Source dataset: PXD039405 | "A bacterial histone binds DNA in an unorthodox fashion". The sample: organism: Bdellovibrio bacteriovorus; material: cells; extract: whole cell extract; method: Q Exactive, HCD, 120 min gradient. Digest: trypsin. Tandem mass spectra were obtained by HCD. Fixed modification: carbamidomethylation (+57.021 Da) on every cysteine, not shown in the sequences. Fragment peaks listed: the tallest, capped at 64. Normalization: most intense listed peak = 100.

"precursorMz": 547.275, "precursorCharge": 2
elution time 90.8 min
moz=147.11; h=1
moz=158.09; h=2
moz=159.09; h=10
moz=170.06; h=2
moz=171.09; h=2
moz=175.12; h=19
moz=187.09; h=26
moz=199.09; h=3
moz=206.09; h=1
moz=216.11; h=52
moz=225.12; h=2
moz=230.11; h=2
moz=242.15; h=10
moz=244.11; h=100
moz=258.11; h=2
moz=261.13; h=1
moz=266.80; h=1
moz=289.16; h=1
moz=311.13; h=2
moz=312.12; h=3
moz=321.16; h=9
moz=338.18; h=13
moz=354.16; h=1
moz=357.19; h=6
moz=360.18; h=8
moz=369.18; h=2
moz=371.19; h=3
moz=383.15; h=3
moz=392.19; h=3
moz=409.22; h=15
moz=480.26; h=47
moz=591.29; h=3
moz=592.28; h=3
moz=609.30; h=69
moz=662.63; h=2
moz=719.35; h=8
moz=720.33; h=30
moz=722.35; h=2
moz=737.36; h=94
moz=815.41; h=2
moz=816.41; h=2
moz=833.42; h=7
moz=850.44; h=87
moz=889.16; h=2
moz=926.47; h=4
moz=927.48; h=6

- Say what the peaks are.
  m/z 175.12: y1
m/z 338.18: y2
m/z 409.22: y3
m/z 480.26: y4
m/z 609.30: y5
m/z 737.36: y6
m/z 369.18: y6^2
m/z 850.44: y7
m/z 244.11: b2
m/z 357.19: b3
m/z 158.09: y1-17
m/z 321.16: y2-17
m/z 392.19: y3-17
m/z 591.29: y5-18
m/z 592.28: y5-17
m/z 719.35: y6-18
m/z 720.33: y6-17
m/z 360.18: y6-18^2
m/z 216.11: a2
m/z 230.11: internal QE-28
m/z 242.15: internal LQ
m/z 258.11: internal QE
m/z 371.19: internal LQE
m/z 159.09: Imm-W

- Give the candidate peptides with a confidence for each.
  1) GWLQEAAYR (almost certain, 99%)

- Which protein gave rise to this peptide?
  Urocanate hydratase (hutU, Q6MJM2, Bdellovibrio bacteriovorus), residues 21 to 29.

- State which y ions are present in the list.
  y1, y2, y3, y4, y5, y6 and y7.

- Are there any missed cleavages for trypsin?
  No missed sites.

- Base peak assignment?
  The m/z 244.11 peak is b2, meaning the first 2 residues (GW), charge 1+.